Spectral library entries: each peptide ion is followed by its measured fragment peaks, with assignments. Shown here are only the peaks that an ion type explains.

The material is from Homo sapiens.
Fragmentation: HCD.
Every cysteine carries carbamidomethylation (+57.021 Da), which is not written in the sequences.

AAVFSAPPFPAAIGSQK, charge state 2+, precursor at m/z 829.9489
```text
	1270.676[6%] (y13)
	1183.642[9%] (y12)
	1112.607[100%] (y11)
	1094.599[7%] (y11-H2O)
	1015.556[19%] (y10)
	918.501[8%] (y9)
	771.434[41%] (y8)
	603.343[7%] (y6)
	597.337[4%] (internal PFPAAI)
	581.306[15%] (internal PPFPAA)
	556.807[32%] (y11++)
	532.308[8%] (y5)
	529.275[5%] (b6-H2O)
	510.270[6%] (internal PPFPA)
	484.254[6%] (internal PFPAA)
	476.250[4%] (b5)
	458.239[7%] (b5-H2O)
	419.223[12%] (y4)
	413.218[4%] (internal APPF)
	389.219[4%] (b4)
	387.202[4%] (internal FPAA)
	353.219[5%] (internal PAAI)
	342.180[12%] (internal PPF)
	316.164[6%] (internal FPA)
	306.144[4%] (internal FSA)
	288.134[10%] (internal FSA-H2O)
	247.144[6%] (internal VF)
	245.128[4%] (internal PF)
	242.149[26%] (b3)
	240.134[5%] (internal PAA)
	219.149[4%] (internal VF-CO)
	169.097[3%] (internal AP)
	143.081[8%] (b2)
	129.102[11%] (y1-H2O)
	120.080[13%] (Imm-F)
```
ID confidence: 99%

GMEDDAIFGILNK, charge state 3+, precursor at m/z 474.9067
```text
	804.510[7%] (y7)
	732.295[6%] (b7)
	691.419[91%] (y6)
	674.395[3%] (y6-NH3)
	619.208[24%] (b6)
	548.169[7%] (b5)
	544.349[83%] (y5)
	530.160[7%] (b5-H2O)
	487.327[15%] (y4)
	433.146[8%] (b4)
	431.269[3%] (internal IFGI)
	431.145[5%] (internal EDDA)
	376.121[6%] (internal MED)
	374.243[42%] (y3)
	360.107[6%] (internal EDD)
	357.217[2%] (y3-NH3)
	346.214[16%] (y6++)
	342.096[15%] (internal EDD-H2O)
	318.184[15%] (internal IFG)
	318.115[4%] (b3)
	302.100[7%] (internal DDA)
	284.200[5%] (internal GIL)
	261.158[42%] (y2)
	261.093[5%] (internal ME)
	244.131[10%] (y2-NH3)
	243.148[2%] (y2-H2O)
	231.063[2%] (internal DD)
	228.136[5%] (internal LN)
	205.099[8%] (internal FG)
	189.071[12%] (b2)
	187.073[2%] (internal DA)
	171.114[6%] (internal GI)
	161.076[20%] (a2)
	147.114[9%] (y1)
	143.119[7%] (internal GI-CO)
	129.103[17%] (y1-H2O)
	120.082[100%] (Imm-F)
```
ID confidence: 99%